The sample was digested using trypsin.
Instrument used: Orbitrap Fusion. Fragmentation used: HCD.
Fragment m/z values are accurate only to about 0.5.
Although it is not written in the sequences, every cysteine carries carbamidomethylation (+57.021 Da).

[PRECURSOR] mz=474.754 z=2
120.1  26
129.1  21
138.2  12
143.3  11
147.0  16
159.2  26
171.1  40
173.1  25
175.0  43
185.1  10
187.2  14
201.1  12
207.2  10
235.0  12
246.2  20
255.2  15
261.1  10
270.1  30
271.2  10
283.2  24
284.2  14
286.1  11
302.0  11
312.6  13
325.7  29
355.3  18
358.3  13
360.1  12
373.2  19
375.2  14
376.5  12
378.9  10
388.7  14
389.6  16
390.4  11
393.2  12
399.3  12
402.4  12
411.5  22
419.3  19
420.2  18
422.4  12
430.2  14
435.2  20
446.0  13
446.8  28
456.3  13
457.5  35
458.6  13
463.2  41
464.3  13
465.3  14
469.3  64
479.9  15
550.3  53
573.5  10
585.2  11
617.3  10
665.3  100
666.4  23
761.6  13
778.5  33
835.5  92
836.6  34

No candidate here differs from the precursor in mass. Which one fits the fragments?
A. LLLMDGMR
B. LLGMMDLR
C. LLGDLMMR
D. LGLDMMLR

Option D: LGLDMMLR. Matching b and y ions: 2 for A, 4 for B, 6 for C and 10 for D.

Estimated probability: 0.99
Peak annotations: y1 (175.0), y3 (419.3), y4 (550.3), y5 (665.3), y6 (778.5), y7 (835.5), b2 (171.1), b4 (399.3), a2 (143.3), y5 iso1 (666.4), y7 iso1 (836.6)